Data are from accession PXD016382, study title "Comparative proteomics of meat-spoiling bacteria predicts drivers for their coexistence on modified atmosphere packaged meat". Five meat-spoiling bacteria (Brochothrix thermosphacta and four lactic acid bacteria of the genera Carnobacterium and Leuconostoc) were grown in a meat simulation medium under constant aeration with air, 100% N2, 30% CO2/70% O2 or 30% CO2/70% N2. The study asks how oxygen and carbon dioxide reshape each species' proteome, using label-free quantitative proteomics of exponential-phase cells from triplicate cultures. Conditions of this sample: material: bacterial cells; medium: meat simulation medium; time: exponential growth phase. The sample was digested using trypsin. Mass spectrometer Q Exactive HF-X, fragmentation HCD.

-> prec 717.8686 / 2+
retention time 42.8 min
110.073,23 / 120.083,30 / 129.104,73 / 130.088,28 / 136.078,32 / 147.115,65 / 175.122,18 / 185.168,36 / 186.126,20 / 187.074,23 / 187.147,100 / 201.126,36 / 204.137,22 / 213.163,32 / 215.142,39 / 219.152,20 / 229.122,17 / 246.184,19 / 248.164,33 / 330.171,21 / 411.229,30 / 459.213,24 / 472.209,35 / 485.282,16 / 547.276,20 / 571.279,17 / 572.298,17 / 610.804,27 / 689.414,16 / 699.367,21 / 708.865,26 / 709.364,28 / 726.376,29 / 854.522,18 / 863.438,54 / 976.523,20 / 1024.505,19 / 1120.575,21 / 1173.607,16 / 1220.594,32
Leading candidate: TLDELHSLDYTK (confident)
Theoretical neutral mass: 1433.7038 Da; Cleavages seen: 8 of 11; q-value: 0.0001; Precursor neutral mass: 1433.723 Da
Identified fragments: 110.073 [H immonium] | 129.104 [y1-18] | 130.088 [y1-17] | 136.078 [Y immonium] | 147.115 [y1] | 187.147 [a2] | 201.126 [int(SL)] | 215.142 [b2] | 229.122 [int(LD)] | 248.164 [y2] | 330.171 [b3] | 411.229 [y3] | 459.213 [b4] | 572.298 [b5] | 610.804 [y10^2] | 708.865 [precursor-18^2] | 709.364 [b6] | 726.376 [y6] | 863.438 [y7] | 976.523 [y8] | 1024.505 [b9] | 1220.594 [y10]